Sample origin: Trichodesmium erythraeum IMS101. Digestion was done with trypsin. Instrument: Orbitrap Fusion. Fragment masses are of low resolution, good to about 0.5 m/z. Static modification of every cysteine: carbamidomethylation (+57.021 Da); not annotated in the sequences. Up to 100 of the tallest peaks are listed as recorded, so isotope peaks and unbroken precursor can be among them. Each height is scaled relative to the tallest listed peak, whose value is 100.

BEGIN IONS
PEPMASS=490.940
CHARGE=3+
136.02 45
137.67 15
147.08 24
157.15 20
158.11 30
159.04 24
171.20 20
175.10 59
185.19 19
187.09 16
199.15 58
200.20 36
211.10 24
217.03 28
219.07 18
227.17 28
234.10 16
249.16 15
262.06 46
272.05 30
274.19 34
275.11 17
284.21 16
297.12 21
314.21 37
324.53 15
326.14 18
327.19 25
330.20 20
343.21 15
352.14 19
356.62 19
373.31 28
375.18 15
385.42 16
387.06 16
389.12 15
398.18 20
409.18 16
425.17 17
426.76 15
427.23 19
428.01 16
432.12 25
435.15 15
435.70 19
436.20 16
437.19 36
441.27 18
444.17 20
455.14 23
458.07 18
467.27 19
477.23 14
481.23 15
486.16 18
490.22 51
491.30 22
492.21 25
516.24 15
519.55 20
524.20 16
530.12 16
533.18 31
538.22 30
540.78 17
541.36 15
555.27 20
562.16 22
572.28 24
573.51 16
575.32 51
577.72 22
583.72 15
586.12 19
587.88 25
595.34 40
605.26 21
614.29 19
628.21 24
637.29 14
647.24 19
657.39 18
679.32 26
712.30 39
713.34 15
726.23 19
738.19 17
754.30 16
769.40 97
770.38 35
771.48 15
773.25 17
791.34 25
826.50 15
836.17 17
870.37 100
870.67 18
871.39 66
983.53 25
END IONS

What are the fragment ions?
157.15: y1-H2O+
175.10: y1+
199.15: a2+
227.17: b2+
274.19: y2+
356.62: y6++
373.31: y3+
385.42: y7++
435.70: y8++
575.32: y5+
679.32: y12++
712.30: y6+
713.34: y6+ 13C
769.40: y7+
770.38: y7+ 13C
870.37: y8+
983.53: y9+ or b9+

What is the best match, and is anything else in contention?
- LLFNLTGHSDVVR (99%)

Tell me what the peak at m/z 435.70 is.
You are looking at y8++ at m/z 435.70, which corresponds to the last 8 residues (TGHSDVVR), charge 2+.

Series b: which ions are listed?
b2.